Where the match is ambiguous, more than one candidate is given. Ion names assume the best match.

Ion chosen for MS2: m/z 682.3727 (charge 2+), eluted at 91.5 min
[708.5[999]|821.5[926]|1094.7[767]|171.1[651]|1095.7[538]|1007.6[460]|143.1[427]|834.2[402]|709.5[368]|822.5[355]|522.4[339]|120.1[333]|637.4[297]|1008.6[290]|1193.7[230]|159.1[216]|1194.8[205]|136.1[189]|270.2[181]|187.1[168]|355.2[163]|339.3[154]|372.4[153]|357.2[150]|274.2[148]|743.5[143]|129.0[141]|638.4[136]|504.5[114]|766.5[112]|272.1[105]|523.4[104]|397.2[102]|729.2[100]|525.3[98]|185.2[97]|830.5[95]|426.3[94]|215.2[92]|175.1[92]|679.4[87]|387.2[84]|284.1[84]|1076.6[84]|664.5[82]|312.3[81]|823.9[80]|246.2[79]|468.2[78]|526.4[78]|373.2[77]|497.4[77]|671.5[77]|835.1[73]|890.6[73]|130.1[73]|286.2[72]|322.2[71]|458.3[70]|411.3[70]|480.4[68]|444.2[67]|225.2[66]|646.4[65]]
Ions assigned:
m/z 175.1: y1
m/z 322.2: y2
m/z 522.4: y4
m/z 637.4: y5
m/z 708.5: y6
m/z 821.5: y7
m/z 411.3: y7++
m/z 1007.6: y8
m/z 504.5: y8++
m/z 1094.7: y9
m/z 1193.7: y10
m/z 171.1: b2
m/z 270.2: b3
m/z 357.2: b4
m/z 1076.6: y9-H2O
m/z 339.3: b4-H2O
m/z 525.3: b5-H2O
m/z 143.1: a2
m/z 120.1: imm. F
m/z 159.1: imm. W
m/z 523.4: y4 isotope
m/z 709.5: y6 isotope
m/z 822.5: y7 isotope
m/z 1008.6: y8 isotope
m/z 1095.7: y9 isotope
m/z 1194.8: y10 isotope
Candidate peptides:
  AVVSWIADTVFR, confident
Formula: C64H98N16O17; Precursor error: +0.9 ppm; Backbone bonds with an ion: 9 of 11; Protein's organism: Toxoplasma gondii; Neutral mass: 1362.731 Da; Residues the ladder does not order: A1-V2, T9-V10

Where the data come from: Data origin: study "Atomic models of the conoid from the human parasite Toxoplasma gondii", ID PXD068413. The sample analysed here came from Toxoplasma gondii. Proteolysis was carried out with trypsin. MS/MS acquired on Orbitrap Eclipse. Fragment tolerance: 0.5 m/z.